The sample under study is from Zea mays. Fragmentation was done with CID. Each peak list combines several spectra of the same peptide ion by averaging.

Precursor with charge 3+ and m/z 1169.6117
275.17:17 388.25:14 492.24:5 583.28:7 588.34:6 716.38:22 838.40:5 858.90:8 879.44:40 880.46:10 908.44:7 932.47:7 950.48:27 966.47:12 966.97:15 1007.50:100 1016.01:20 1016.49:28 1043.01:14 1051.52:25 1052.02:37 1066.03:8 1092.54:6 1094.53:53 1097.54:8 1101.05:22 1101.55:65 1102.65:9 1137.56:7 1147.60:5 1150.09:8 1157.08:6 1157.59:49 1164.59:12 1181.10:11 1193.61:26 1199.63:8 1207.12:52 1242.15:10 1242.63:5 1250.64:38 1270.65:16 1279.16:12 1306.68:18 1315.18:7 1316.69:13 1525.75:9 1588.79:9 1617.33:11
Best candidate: ENTLPLHLFEPSLGGYYVAVLVSGAYQEAIAGK (confidence 0.90)
Elemental formula: C163H248N38O48
Calculated monoisotopic mass: 3505.8133 Da
Explained intensity: 76%
Cleavages seen: 14 of 32
Annotated peaks: 275.17 y3, 388.25 y4, 588.34 y6, 716.38 y7, 879.44 y8, 932.47 y9-H2O, 950.48 y9, 966.47 b17++, 966.97 b17++ iso1, 1007.50 y10, 1016.01 b18++, 1016.49 b18++ iso1, 1043.01 b19-NH3++, 1051.52 b19++, 1052.02 b19++ iso1, 1092.54 b20-NH3++, 1094.53 y11, 1101.05 b20++, 1157.08 y23++, 1157.59 b21++, 1193.61 y12, 1207.12 b22++, 1242.15 b23-NH3++, 1250.64 b23++, 1270.65 b24-NH3++, 1279.16 b24++, 1306.68 y13, 1588.79 b15-NH3